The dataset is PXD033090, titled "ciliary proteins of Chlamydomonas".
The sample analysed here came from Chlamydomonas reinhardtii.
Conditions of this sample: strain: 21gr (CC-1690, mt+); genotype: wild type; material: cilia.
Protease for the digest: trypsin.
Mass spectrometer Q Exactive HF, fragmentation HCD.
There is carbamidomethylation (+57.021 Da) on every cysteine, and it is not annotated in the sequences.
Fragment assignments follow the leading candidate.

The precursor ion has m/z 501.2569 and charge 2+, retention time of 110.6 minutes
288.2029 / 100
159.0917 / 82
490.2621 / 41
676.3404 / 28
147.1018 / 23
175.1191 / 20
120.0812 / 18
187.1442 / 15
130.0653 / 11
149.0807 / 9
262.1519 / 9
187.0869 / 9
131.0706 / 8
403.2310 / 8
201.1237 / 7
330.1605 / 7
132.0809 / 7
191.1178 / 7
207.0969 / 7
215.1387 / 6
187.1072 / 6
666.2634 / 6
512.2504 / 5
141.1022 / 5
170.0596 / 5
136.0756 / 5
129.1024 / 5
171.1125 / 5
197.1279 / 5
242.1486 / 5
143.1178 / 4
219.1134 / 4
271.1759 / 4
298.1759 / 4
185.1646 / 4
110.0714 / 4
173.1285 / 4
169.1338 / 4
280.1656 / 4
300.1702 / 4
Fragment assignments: y1 +R 175.12 | y2 +I 288.20 | y3 +D 403.23 | y4 +S 490.26 | y5 +W 676.34 | b4 512.25 | y2-NH3 271.18 | y5-NH3 2+ 330.16 | a3 298.18 | internal TL-CO 187.14 | internal TL-H2O 197.13 | internal TL 215.14 | internal LW 300.17 | imm W 159.09
Plausible peptides:
#1 (pyro)-QTLWSDIR, probability 99%
Modifications: cyclisation to pyroglutamate on the N-terminus
Molecular formula: C45H68N12O14
Intensity explained: 64%
Bonds covered: 5 of 7